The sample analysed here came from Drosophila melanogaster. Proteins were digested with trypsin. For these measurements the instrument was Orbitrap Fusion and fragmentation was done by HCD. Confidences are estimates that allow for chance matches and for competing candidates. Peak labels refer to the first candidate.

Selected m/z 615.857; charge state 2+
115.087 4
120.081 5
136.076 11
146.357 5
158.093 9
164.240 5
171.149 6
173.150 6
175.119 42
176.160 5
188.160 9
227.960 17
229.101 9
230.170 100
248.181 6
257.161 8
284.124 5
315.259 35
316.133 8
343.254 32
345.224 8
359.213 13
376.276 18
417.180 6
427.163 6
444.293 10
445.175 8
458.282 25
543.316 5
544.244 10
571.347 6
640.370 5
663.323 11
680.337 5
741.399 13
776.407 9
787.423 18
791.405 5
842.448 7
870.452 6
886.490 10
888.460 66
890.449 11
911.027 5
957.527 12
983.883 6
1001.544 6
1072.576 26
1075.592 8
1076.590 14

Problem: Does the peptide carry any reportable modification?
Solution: Yes, modified as follows: a TMT 6/10/11-plex tag on the N-terminus.

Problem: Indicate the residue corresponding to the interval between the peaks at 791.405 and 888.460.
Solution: A residue mass of 97.053, that of proline (P), matches the observed gap of 97.055.

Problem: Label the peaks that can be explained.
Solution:
158.093,y1-NH3
175.119,y1
230.170,intact tag
257.161,y2-NH3
315.259,a1
316.133,PMS internal
343.254,b1
345.224,y3
444.293,y4
445.175,PMSE internal
544.244,PMSEV internal
571.347,b3
640.370,b4-H2O
787.423,b5
791.405,y7
870.452,y8-H2O
886.490,b6
888.460,y8
957.527,b7

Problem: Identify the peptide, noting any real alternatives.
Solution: (tmt)-LPMSEVAVR [almost certain]

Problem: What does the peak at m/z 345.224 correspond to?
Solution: The peak at m/z 345.224 is y3: the last 3 residues (AVR), charge 1+.

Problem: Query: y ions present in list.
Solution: y1, y3, y4, y7 and y8.